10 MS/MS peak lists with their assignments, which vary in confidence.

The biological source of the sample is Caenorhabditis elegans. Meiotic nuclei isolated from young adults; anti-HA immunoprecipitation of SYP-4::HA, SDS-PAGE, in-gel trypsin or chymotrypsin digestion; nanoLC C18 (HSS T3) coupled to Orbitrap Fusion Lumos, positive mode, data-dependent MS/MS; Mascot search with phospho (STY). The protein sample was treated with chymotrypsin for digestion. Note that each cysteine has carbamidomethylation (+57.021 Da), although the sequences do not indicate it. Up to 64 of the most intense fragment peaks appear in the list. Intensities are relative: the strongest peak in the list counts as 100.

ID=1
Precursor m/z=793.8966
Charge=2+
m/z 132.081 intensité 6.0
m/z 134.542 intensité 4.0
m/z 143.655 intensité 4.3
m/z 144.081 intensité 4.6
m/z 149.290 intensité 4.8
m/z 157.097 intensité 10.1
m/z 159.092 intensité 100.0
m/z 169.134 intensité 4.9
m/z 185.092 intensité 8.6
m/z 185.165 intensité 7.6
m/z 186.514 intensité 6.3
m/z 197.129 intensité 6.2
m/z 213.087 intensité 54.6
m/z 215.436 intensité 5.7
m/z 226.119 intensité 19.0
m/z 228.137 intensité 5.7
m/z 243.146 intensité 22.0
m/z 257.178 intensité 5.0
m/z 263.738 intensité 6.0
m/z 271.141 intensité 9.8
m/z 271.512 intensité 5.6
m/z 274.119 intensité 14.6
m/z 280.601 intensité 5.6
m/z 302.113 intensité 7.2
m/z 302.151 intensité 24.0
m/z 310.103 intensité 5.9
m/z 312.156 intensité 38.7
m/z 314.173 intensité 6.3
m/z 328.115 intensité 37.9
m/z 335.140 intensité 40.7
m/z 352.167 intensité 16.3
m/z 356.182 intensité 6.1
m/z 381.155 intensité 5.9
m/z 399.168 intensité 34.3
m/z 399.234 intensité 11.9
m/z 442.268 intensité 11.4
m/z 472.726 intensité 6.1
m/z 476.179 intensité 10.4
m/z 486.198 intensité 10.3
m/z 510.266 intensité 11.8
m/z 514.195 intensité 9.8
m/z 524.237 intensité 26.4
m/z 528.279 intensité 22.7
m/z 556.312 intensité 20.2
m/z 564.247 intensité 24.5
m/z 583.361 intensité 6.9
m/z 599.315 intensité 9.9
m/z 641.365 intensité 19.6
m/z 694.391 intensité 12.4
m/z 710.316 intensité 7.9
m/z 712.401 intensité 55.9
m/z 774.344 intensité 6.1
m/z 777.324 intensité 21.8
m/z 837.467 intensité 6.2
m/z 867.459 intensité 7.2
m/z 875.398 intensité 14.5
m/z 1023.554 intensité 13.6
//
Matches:
#1 GVNKELAPVDPDWF, 99%
Elemental formula: C74H107N17O22; Precursor error: +0.6 ppm; Matched intensity: 58%; Residues the ladder does not order: G1-V2, P8-D10, P11-D12, W13-F14
Fragment matches: b(2) = 157.097; imm W = 159.092; a(3) = 243.146; b(3) = 271.141; int(PVD) = 312.156; int(ELA) = 314.173; int(DPD) = 328.115; y(2) = 352.167; int(PDW) = 399.168; b(4) = 399.234; int(KELA) = 442.268; b(5)-H2O = 510.266; int(DPDW) = 514.195; int(PVDPD) = 524.237; b(5) = 528.279; y(4) = 564.247; b(6) = 641.365; b(7)-H2O = 694.391; int(PVDPDW) = 710.316; b(7) = 712.401; y(7) = 875.398; b(10) = 1023.554

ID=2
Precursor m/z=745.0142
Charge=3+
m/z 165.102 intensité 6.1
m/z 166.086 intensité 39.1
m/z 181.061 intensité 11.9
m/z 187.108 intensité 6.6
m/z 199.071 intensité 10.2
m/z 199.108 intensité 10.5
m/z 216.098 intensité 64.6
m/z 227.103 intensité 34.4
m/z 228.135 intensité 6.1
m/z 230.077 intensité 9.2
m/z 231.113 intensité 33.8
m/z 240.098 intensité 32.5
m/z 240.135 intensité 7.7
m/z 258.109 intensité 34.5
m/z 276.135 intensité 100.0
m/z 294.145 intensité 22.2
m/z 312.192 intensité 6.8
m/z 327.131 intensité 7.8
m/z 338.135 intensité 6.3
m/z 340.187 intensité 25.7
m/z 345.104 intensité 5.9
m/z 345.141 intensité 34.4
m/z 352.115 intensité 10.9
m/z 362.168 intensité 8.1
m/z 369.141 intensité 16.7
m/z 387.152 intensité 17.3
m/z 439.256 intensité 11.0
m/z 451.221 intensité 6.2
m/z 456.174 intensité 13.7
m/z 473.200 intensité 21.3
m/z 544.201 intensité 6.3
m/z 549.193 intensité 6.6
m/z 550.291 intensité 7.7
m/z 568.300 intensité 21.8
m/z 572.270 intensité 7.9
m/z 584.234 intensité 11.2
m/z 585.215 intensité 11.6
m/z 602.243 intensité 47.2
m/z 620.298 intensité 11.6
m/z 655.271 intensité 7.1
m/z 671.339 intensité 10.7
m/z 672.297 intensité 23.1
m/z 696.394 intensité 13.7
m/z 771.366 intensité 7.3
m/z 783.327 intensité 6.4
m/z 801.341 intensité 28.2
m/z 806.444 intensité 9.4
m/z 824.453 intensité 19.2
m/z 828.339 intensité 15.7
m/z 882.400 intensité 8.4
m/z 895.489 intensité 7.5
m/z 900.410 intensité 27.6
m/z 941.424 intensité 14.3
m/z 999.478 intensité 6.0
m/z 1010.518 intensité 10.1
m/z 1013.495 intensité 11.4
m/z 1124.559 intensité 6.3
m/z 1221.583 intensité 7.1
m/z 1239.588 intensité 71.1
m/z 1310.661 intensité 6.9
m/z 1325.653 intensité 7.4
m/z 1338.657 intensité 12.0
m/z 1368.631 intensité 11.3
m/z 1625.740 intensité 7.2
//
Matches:
#1 SQEQEPEIVEKQADNDVQF, 90%
Elemental formula: C94H145N25O38; Precursor error: +1.1 ppm; Matched intensity: 47%; Residues the ladder does not order: S1-Q2, P6-E7, V9-V17
Fragment matches: y(1) = 166.086; b(2)-NH3 = 199.071; b(2) = 216.098; y(2)-H2O = 276.135; y(2) = 294.145; b(3)-H2O = 327.131; int(PEI) = 340.187; int(DND) = 345.104; b(3) = 345.141; int(EQE-H2O) = 369.141; int(EQE) = 387.152; int(PEIV) = 439.256; b(4)-NH3 = 456.174; b(4) = 473.200; int(PEIVE) = 568.300; b(5)-H2O = 584.234; b(5)-NH3 = 585.215; b(5) = 602.243; int(PEIVEK) = 696.394; b(7) = 828.339; b(8) = 941.424

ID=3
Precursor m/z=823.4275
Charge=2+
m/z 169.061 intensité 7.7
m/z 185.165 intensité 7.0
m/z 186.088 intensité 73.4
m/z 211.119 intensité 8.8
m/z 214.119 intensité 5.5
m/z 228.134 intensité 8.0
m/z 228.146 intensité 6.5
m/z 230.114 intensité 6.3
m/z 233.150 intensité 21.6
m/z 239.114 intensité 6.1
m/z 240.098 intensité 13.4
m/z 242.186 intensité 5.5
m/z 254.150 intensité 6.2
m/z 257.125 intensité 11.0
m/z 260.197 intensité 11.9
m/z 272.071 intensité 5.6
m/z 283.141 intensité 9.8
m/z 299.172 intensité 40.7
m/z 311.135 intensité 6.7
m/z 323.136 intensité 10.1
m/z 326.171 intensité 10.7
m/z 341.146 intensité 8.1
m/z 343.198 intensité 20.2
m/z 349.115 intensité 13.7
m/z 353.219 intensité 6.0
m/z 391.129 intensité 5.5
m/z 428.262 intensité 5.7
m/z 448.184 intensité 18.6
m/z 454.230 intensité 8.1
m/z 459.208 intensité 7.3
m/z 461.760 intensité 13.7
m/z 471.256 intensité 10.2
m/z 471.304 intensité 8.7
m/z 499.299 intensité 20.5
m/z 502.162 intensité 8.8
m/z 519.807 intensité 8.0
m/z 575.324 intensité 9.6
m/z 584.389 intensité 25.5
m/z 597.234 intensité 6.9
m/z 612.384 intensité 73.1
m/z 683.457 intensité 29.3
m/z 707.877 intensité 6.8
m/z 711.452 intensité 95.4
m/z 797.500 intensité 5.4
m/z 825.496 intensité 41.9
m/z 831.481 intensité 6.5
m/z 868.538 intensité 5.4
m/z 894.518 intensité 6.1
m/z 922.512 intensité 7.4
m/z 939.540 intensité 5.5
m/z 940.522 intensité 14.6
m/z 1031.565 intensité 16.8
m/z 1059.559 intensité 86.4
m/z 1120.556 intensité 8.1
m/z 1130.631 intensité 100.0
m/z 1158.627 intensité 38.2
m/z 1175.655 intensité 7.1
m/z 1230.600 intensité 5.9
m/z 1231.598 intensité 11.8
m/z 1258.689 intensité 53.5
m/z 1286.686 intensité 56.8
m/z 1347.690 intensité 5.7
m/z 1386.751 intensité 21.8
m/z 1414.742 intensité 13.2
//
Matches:
#1 ANLVQCETLEDLKL, 90%
Elemental formula: C70H120N18O25S; Precursor error: +0.7 ppm; Matched intensity: 15%; Residues the ladder does not order: A1-N2, V4-Q5, C6-E7, T8-L12, K13-L14
Fragment matches: b(2)-NH3 = 169.061; b(2) = 186.088; y(2)-H2O = 242.186; y(2) = 260.197; b(3) = 299.172; y(7) = 831.481; y(9) = 1120.556; y(10)-H2O = 1230.600; y(10)-NH3 = 1231.598; y(11) = 1347.690

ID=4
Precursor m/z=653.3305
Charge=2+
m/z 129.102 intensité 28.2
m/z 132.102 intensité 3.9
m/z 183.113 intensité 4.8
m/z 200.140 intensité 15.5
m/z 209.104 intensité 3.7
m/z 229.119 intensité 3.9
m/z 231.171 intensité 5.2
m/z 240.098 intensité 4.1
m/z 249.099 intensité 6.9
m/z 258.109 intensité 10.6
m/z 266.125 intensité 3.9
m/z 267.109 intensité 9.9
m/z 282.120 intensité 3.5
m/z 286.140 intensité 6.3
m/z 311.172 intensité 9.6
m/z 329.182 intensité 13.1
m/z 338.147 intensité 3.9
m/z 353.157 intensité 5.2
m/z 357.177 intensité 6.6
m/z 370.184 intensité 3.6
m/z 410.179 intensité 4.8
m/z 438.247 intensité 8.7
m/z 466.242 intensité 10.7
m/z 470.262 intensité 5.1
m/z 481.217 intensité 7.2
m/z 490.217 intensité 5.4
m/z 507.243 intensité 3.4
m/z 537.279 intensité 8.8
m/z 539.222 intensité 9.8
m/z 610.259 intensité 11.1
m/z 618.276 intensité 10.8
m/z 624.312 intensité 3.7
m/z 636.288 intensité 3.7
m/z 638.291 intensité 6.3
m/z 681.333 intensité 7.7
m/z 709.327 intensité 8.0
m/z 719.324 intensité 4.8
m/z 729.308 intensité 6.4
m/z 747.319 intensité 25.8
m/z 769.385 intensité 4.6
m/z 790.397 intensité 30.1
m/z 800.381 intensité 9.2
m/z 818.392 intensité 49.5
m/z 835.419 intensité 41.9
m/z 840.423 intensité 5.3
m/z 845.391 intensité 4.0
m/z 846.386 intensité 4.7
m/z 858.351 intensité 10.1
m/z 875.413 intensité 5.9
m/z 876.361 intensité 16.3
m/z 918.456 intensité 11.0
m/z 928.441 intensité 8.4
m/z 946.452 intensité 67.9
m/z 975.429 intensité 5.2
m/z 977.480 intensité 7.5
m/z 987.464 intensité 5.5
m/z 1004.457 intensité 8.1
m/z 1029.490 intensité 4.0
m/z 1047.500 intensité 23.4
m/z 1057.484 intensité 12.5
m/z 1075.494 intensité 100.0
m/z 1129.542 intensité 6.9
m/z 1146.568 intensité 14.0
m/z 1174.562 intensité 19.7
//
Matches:
#1 AKEHASGHQEVL, 99%
Elemental formula: C55H88N18O19; Precursor error: -0.7 ppm; Matched intensity: 68%; Residues the ladder does not order: A1-K2
Fragment matches: y(1) = 132.102; b(2)-NH3 = 183.113; b(2) = 200.140; int(HA) = 209.104; int(EV) = 229.119; y(2) = 231.171; int(QE-H2O) = 240.098; int(EH-H2O) = 249.099; int(QE) = 258.109; int(HQ) = 266.125; int(EH) = 267.109; int(SGH) = 282.120; b(3)-H2O = 311.172; b(3) = 329.182; int(EHA) = 338.147; int(HASG) = 353.157; int(QEV) = 357.177; int(SGHQ) = 410.179; a(4) = 438.247; b(4) = 466.242; y(4)-H2O = 470.262; b(5) = 537.279; b(6) = 624.312; b(7) = 681.333; y(7) = 769.385; a(8) = 790.397; b(8)-H2O = 800.381; b(8) = 818.392; y(8) = 840.423; a(9) = 918.456; b(9)-H2O = 928.441; b(9) = 946.452; y(9) = 977.480; a(10) = 1047.500; b(10)-H2O = 1057.484; b(10) = 1075.494; a(11) = 1146.568; b(11) = 1174.562

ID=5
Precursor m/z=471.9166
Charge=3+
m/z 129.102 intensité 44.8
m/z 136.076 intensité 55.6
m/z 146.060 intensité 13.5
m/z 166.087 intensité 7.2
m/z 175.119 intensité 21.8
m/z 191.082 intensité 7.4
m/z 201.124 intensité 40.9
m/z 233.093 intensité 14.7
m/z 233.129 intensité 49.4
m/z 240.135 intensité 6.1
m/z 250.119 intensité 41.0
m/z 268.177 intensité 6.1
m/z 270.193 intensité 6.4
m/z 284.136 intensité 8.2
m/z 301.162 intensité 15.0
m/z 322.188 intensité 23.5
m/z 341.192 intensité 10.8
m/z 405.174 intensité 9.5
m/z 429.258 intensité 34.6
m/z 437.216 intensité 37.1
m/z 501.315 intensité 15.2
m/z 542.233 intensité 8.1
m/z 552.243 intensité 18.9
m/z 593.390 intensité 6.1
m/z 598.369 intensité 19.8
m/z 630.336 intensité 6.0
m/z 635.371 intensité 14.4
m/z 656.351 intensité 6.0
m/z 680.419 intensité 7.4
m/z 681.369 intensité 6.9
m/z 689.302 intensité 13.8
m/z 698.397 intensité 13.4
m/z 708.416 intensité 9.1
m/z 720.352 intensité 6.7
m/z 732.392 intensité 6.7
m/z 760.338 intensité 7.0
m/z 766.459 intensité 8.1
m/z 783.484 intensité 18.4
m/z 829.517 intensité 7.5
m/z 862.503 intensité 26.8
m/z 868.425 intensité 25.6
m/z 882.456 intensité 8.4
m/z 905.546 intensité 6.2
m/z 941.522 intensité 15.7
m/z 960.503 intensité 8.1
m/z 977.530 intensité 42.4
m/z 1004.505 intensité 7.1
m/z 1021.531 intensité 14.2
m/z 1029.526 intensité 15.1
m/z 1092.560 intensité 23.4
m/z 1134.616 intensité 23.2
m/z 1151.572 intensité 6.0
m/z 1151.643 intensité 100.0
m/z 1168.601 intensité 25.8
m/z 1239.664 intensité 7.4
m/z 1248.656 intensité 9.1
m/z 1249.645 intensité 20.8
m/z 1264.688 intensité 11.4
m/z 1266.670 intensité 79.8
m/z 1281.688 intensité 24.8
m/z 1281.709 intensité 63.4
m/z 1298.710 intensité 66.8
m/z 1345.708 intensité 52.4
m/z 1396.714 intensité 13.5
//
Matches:
#1 DIRIRAHDDRF, 99%
Elemental formula: C60H96N22O18; Precursor error: +0.5 ppm; Matched intensity: 30%; Residues the ladder does not order: I2-R3, I4-R5
Fragment matches: y(1) = 166.087; a(2) = 201.124; y(2) = 322.188; y(3) = 437.216; y(4) = 552.243; y(5) = 689.302; b(6)-NH3 = 708.416; y(6) = 760.338; b(7) = 862.503; b(8)-NH3 = 960.503; b(8) = 977.530; y(8) = 1029.526; b(9) = 1092.560; y(9)-NH3 = 1168.601; b(10) = 1248.656; y(10)-NH3 = 1281.688; y(10) = 1298.710

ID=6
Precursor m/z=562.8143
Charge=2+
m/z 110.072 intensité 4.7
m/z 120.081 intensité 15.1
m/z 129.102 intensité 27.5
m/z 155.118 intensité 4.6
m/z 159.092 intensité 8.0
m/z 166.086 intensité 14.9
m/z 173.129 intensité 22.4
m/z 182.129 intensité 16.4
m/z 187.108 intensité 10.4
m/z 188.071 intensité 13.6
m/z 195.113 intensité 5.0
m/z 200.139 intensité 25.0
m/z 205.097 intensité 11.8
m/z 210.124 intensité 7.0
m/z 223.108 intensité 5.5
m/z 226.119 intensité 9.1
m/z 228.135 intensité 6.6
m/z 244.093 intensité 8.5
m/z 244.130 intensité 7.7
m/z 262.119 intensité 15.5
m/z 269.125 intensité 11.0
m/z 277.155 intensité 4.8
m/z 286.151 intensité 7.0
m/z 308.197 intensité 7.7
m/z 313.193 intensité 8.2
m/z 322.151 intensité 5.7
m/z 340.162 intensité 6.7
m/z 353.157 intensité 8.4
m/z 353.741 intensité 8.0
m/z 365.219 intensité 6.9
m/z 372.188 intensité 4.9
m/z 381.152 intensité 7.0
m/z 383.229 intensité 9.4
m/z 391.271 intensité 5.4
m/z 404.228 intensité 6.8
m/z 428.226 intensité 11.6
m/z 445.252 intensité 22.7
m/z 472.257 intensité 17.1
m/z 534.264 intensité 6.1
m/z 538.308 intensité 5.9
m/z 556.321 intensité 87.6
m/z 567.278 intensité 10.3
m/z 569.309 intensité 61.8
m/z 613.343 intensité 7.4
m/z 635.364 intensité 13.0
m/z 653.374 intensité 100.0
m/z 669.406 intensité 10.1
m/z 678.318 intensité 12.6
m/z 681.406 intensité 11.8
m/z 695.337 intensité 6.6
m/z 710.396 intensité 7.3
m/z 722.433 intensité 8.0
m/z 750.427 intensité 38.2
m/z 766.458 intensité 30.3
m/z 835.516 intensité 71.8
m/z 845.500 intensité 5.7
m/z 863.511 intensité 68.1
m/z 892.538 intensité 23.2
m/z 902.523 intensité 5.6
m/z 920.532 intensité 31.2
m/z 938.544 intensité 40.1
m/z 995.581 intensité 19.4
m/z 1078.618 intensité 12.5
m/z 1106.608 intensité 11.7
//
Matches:
#1 ERAAKPPLGW, 99%
Elemental formula: C52H81N15O13; Precursor error: +0.2 ppm; Matched intensity: 61%; Residues the ladder does not order: none
Fragment matches: imm W = 159.092; int(PP) = 195.113; int(AK) = 200.139; y(1) = 205.097; y(2) = 262.119; b(2)-NH3 = 269.125; b(2) = 286.151; int(PPL) = 308.197; b(3)-NH3 = 340.162; int(PPLG) = 365.219; b(4) = 428.226; y(4) = 472.257; b(5)-H2O = 538.308; b(5) = 556.321; y(5) = 569.309; b(6)-H2O = 635.364; b(6) = 653.374; a(7) = 722.433; b(7) = 750.427; a(8) = 835.516; b(8)-H2O = 845.500; b(8) = 863.511; a(9) = 892.538; b(9)-H2O = 902.523; b(9) = 920.532; y(9) = 995.581

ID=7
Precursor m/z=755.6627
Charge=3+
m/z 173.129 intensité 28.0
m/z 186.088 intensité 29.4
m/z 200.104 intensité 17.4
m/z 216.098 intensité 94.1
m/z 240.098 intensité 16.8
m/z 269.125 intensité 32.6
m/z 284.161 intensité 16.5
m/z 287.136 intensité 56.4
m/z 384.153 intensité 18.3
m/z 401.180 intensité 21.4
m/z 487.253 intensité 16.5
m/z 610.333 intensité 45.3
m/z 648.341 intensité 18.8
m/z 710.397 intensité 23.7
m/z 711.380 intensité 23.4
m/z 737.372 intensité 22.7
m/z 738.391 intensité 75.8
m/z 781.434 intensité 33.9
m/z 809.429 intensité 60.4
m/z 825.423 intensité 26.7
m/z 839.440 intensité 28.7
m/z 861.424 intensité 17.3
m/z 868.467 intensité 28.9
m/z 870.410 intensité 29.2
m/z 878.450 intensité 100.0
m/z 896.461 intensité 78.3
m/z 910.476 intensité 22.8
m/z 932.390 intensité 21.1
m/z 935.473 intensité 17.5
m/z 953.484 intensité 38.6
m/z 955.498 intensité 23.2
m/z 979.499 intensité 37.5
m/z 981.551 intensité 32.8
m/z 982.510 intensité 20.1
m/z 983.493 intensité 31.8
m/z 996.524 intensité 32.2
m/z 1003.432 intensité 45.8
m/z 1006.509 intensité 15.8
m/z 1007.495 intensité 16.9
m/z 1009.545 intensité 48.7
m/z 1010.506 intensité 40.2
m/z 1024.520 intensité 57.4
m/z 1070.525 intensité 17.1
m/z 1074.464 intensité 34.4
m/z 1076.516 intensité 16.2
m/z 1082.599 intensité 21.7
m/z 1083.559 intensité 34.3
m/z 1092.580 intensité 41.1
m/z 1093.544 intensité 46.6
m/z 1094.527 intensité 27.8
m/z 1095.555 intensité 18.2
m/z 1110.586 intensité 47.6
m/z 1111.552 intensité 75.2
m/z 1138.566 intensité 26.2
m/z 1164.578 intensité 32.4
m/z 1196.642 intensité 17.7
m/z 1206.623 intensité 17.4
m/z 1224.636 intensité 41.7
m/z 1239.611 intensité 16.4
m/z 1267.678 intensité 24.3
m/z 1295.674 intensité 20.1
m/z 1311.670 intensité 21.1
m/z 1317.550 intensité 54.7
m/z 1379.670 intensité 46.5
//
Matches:
#1 GDQHHLDEAAAGDIPSMSADDL, 60%
Fragment matches: b(8) = 932.390; b(9) = 1003.432; b(10) = 1074.464; b(13) = 1317.550

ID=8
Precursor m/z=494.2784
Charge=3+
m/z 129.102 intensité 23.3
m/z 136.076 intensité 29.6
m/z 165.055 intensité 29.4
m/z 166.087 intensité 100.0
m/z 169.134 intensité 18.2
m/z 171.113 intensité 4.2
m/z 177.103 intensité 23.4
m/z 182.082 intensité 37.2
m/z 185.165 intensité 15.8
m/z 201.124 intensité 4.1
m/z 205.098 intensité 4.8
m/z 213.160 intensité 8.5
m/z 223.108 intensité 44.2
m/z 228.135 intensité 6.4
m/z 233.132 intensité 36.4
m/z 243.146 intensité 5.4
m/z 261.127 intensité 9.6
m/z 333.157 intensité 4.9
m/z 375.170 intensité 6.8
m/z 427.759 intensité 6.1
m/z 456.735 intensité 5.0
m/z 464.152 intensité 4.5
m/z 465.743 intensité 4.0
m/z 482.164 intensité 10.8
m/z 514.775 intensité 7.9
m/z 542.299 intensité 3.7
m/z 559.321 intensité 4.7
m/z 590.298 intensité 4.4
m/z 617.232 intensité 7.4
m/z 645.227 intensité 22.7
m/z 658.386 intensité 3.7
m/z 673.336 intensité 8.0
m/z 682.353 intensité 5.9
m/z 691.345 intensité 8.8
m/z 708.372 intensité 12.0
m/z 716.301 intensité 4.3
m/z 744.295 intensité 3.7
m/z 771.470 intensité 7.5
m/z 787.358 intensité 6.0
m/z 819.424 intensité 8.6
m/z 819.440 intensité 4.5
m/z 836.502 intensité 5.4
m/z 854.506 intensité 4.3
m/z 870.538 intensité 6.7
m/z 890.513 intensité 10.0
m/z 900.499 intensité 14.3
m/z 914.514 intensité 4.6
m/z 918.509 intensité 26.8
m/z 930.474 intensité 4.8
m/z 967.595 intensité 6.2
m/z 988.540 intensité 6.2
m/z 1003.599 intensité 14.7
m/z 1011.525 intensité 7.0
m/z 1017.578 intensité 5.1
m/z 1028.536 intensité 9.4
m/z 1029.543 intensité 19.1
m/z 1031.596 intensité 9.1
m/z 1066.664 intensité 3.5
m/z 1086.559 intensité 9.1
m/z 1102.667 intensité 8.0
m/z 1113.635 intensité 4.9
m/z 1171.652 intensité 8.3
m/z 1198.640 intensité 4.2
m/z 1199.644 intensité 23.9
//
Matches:
#1 M[Oxidation]INKSTKVIVQGF, 99%
Elemental formula: C66H113N17O19S; Precursor error: +1.0 ppm; Matched intensity: 42%; Residues the ladder does not order: M1-I2, K4-S5, V10-Q11
Fragment matches: y(1) = 166.087; y(2)-H2O = 205.098; y(2) = 223.108; a(2) = 233.132; b(2) = 261.127; y(3)-H2O = 333.157; b(3) = 375.170; b(5) = 590.298; b(6)-H2O = 673.336; b(6) = 691.345; b(7) = 819.440; b(8)-CH4SO = 854.506; a(8) = 890.513; b(8)-H2O = 900.499; b(8) = 918.509; b(9)-CH4SO = 967.595; a(9) = 1003.599; b(9) = 1031.596; b(10)-CH4SO = 1066.664; b(10)-NH3 = 1113.635

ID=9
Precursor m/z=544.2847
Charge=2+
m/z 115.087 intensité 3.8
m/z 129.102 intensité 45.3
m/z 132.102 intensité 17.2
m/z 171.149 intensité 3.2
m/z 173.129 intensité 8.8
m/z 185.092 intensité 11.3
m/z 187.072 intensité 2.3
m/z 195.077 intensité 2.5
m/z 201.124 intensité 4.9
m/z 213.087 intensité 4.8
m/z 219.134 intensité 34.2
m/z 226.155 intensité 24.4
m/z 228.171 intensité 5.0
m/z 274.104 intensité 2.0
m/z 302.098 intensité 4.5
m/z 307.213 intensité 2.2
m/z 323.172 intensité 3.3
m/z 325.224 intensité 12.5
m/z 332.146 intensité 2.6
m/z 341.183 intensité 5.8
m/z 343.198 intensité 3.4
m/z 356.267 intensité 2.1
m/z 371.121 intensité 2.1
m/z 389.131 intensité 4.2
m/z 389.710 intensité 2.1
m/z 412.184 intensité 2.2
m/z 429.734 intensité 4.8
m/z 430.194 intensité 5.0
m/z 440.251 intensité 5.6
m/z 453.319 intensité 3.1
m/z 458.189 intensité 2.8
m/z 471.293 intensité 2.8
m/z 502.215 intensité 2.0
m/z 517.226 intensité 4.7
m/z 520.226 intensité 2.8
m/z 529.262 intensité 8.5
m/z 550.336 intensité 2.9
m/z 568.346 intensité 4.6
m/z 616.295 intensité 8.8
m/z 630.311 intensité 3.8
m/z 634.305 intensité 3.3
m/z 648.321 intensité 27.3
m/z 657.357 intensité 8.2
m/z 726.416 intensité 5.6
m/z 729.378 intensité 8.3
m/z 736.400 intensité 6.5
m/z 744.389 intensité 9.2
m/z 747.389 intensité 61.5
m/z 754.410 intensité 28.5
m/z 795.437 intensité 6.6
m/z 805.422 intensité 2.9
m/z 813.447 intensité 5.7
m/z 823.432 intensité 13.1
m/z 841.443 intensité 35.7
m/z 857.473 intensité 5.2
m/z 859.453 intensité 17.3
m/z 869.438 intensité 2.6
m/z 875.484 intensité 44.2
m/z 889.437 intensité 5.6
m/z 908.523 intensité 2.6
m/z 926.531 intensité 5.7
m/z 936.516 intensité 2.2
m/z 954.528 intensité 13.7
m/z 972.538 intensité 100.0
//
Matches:
#1 DPKVKDGESL, 99%
Elemental formula: C46H78N12O18; Precursor error: -0.8 ppm; Matched intensity: 69%; Residues the ladder does not order: D6-E8
Fragment matches: y(1) = 132.102; a(2) = 185.092; int(GE) = 187.072; b(2)-H2O = 195.077; y(2)-H2O = 201.124; b(2) = 213.087; y(2) = 219.134; int(PK) = 226.155; int(KV) = 228.171; int(GES) = 274.104; int(DGE) = 302.098; b(3)-H2O = 323.172; int(PKV) = 325.224; b(3) = 341.183; int(VKD) = 343.198; int(KVK) = 356.267; int(DGES) = 389.131; y(8)-NH3++ = 429.734; int(KDGE) = 430.194; b(4) = 440.251; int(PKVK) = 453.319; int(KVKD) = 471.293; y(5)-H2O = 502.215; y(5) = 520.226; b(5)-H2O = 550.336; b(5) = 568.346; y(6)-H2O = 630.311; y(6) = 648.321; y(7)-H2O = 729.378; y(7) = 747.389; a(8) = 841.443; y(8)-H2O = 857.473; b(8) = 869.438; y(8) = 875.484; y(9)-H2O = 954.528; y(9) = 972.538

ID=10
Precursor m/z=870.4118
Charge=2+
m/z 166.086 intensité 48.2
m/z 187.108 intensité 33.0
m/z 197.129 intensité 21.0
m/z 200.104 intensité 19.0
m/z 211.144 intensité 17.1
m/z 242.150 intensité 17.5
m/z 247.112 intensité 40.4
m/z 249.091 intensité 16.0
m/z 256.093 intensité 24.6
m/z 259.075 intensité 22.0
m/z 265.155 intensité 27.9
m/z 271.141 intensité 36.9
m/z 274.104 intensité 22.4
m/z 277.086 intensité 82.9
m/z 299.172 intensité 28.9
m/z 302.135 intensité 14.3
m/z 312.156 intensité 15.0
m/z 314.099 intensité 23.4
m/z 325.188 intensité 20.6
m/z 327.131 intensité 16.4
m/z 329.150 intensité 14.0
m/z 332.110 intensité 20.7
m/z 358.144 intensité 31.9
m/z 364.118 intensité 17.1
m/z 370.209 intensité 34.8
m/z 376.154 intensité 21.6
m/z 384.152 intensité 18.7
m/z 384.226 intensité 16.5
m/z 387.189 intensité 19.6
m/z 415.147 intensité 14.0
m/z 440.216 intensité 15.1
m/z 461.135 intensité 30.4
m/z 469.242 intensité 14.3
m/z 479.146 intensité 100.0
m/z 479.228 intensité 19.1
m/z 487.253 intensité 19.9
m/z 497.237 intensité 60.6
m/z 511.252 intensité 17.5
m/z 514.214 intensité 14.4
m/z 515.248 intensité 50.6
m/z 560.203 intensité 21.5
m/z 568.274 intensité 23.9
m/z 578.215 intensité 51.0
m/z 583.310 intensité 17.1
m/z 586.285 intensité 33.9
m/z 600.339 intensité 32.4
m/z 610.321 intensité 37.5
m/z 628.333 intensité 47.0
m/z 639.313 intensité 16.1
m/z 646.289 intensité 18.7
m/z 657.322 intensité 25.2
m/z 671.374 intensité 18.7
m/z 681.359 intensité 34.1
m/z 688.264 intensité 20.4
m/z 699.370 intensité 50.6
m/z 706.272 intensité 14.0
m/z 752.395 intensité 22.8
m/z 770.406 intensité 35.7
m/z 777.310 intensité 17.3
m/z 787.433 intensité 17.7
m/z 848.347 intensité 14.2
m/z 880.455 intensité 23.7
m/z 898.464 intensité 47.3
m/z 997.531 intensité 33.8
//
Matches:
#1 AGIGSEIAAQVM[Oxidation]ESDVF, 99%
Elemental formula: C74H118N18O28S; Precursor error: +0.4 ppm; Matched intensity: 58%; Residues the ladder does not order: A1-I3, S5-E6, M12-D15
Fragment matches: y(1) = 166.086; b(3) = 242.150; int(GSE-H2O) = 256.093; y(2) = 265.155; int(AAQ) = 271.141; int(GSE) = 274.104; b(4) = 299.172; int(SDV) = 302.135; int(ESD-H2O) = 314.099; int(ESD) = 332.110; int(VM[Oxidation]E-H2O) = 358.144; int(M[Oxidation]ES) = 364.118; int(AAQV) = 370.209; int(VM[Oxidation]E) = 376.154; int(IAAQ) = 384.226; int(IGSE) = 387.189; int(M[Oxidation]ESD) = 479.146; a(6) = 487.253; b(6)-H2O = 497.237; b(6) = 515.248; a(7) = 600.339; b(7)-H2O = 610.321; b(7) = 628.333; a(8) = 671.374; b(8)-H2O = 681.359; b(8) = 699.370; b(9)-H2O = 752.395; b(9) = 770.406; b(10)-H2O = 880.455; b(10) = 898.464; b(11) = 997.531